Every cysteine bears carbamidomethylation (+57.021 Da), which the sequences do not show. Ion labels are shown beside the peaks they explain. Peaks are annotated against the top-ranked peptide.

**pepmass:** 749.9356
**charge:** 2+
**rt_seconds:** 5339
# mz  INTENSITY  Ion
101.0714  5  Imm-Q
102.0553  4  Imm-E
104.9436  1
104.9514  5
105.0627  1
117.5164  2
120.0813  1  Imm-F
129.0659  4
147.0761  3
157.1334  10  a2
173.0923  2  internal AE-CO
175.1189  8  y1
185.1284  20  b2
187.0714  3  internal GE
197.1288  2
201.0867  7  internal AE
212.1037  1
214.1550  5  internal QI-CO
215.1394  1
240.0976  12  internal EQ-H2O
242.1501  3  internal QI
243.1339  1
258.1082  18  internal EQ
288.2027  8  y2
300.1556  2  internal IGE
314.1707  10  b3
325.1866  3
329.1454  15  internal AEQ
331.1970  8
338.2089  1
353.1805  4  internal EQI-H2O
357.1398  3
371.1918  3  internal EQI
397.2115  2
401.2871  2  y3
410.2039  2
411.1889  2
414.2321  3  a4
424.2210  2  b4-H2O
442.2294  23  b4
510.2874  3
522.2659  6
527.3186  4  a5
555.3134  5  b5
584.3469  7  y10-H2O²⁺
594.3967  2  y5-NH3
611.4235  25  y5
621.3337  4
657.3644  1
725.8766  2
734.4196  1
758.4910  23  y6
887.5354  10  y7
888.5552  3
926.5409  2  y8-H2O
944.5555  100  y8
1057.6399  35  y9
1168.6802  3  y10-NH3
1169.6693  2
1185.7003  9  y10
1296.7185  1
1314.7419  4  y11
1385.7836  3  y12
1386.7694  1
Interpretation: IAEQIGEFPLIIR
Confidence: very strong
Close rivals: none
Modified residues: none; Error: +0.8 ppm; Cleavages seen: 11 of 12; Neutral mass: 1497.857 Da; Stretches of unproven order: P9-L10

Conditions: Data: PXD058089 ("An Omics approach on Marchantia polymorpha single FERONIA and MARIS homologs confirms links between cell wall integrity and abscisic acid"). The specimen is from Marchantia polymorpha. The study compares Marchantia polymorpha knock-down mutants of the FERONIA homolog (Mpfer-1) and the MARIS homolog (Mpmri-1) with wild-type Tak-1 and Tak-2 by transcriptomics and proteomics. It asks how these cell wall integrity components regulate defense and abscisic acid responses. The sample: run type: fraction series; material: thallus with rhizoids; pooled conditions: Tak-1, Tak-2, Mpfer-1, Mpmri-1; extract: strong cation exchange fractionation; fraction: SCX fraction 8. Digestion was done with trypsin. The mass spectrometer used was Q Exactive Plus, with HCD as the fragmentation method.